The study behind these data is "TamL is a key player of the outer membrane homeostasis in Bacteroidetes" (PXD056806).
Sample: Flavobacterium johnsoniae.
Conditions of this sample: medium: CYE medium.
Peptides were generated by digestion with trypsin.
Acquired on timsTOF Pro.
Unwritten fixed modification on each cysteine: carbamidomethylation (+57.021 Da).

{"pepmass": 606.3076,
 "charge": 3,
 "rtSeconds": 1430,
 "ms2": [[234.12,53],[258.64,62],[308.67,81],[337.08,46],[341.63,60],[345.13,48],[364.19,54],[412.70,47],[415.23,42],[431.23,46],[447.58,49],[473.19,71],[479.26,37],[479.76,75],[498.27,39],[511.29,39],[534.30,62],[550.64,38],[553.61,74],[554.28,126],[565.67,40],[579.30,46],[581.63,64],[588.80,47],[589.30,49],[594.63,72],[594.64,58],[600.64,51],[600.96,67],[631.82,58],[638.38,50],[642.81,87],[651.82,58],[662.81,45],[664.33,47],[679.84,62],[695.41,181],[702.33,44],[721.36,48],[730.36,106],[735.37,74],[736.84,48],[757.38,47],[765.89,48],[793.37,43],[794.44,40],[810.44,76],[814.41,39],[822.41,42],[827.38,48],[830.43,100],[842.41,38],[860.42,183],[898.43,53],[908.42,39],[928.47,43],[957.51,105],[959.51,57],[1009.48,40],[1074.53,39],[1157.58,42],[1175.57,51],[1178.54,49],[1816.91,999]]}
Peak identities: b9 at 860.42, y6 at 695.41, y13 2+ at 730.36, y8 at 957.51, y11-NH3 2+ at 642.81, y7 at 810.44, b6 2+ at 258.64, b8-H2O 2+ at 364.19, parent-NH3 3+ at 600.64, y5 at 638.38, y13-H2O 2+ at 721.36, y14 2+ at 765.89, b16-NH3 2+ at 827.38, y14-NH3 2+ at 757.38, b5 at 415.23, b6-H2O at 498.27, b9-H2O at 842.41, y8 2+ at 479.26
ID: GTKAGTQTDFDGKYSIK
Estimated confidence: 99%
Alternative assignments: -
PTMs: none; Chemical formula: C79H125N21O28; Share of listed intensity explained: 27%; Cleavages seen: 8 of 16; Source protein: SusC-like TonB-dependent receptor (Fjoh_0403, A5FMY7); Protein positions: 48-64